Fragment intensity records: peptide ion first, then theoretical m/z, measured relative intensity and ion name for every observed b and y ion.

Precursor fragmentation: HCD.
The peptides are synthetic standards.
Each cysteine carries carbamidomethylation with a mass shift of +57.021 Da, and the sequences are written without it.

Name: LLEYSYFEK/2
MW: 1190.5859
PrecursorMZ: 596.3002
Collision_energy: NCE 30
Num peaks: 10
147.113 21 y1
227.175 49 b2
276.155 7 y2
356.218 8 b3
423.224 15 y3
586.287 10 y4
673.319 21 y5
836.383 43 y6
965.425 100 y7
1078.509 22 y8

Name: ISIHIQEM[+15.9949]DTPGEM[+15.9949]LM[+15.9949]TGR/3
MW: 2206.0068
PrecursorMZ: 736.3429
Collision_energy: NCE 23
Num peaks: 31
175.119 1 y1
201.123 1 b2
232.140 2 y2
333.188 5 y3
370.675 1 y6 2+
451.266 3 b4
480.223 9 y4
484.747 3 b8 2+
512.234 100 y9 2+
542.261 11 b9 2+
562.757 6 y10 2+
564.350 3 b5
592.784 46 b10 2+
620.271 1 y11 2+
641.311 2 b11 2+
669.822 1 b12 2+
734.343 4 b13 2+
740.343 6 y6
807.861 2 b14 2+
821.452 3 b7
864.403 3 b15 2+
869.386 2 y7
926.407 8 y8
937.920 1 b16 2+
968.487 4 b8
1023.460 47 y9
1047.469 1 y18 2+
1083.514 5 b9
1124.507 1 y10
1184.562 24 b10
1239.534 1 y11

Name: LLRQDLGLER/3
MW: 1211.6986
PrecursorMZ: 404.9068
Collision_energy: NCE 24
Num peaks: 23
175.119 7 y1
192.142 1 b3 2+
209.126 2 y3 2+
227.175 3 b2
237.637 2 y4 2+
256.171 1 b4 2+
294.179 2 y5 2+
304.162 15 y2
313.685 24 b5 2+
370.227 2 b6 2+
383.277 2 b3
398.737 1 b7 2+
417.246 12 y3
474.267 100 y4
493.773 41 y8 2+
511.335 2 b4
550.315 58 y9 2+
587.351 8 y5
626.362 47 b5
702.378 1 y6
739.446 4 b6
796.468 7 b7
830.437 1 y7